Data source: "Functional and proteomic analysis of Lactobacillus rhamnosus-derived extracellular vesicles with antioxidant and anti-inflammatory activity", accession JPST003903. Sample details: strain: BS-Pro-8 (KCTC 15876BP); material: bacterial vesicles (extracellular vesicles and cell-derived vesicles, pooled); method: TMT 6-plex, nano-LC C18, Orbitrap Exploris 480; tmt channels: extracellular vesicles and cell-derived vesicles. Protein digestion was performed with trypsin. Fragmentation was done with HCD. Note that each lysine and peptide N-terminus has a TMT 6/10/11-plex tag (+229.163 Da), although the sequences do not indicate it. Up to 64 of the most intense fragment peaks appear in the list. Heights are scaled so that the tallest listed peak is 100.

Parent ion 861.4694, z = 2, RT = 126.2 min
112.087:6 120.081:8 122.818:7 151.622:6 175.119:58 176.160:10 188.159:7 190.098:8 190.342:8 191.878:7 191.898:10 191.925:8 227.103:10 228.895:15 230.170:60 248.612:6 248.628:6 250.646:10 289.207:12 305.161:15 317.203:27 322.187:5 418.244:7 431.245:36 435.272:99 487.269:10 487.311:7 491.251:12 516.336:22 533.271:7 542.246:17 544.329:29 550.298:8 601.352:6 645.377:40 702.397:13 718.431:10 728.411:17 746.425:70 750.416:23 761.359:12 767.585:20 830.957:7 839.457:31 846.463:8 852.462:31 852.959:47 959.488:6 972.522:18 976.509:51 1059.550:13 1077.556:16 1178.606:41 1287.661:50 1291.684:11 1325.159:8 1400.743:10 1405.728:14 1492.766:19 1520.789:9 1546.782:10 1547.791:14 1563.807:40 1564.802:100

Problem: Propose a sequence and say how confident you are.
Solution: SNLTTPESLDLFR [99%]

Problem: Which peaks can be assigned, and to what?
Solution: 112.087 (immonium R-NH3); 120.081 (immonium F); 175.119 (y1); 227.103 (internal-PE); 230.170 (intact tag); 289.207 (a1); 305.161 (y2-NH3); 317.203 (b1); 322.187 (y2); 418.244 (y3-NH3); 431.245 (b2); 435.272 (y3); 516.336 (a3); 533.271 (y4-NH3); 542.246 (internal-PESLD); 544.329 (b3); 550.298 (y4); 645.377 (b4); 718.431 (a5); 728.411 (b5-H2O); 746.425 (b5); 750.416 (y6); 852.462 (precursor-H2O^2); 852.959 (precursor-NH3^2); 959.488 (y8-NH3); 972.522 (b7); 976.509 (y8); 1059.550 (b8); 1077.556 (y9); 1178.606 (y10); 1287.661 (b10); 1291.684 (y11); 1400.743 (b11); 1405.728 (y12)

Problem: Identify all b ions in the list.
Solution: b1, b2, b3, b4, b5, b7, b8, b10 and b11.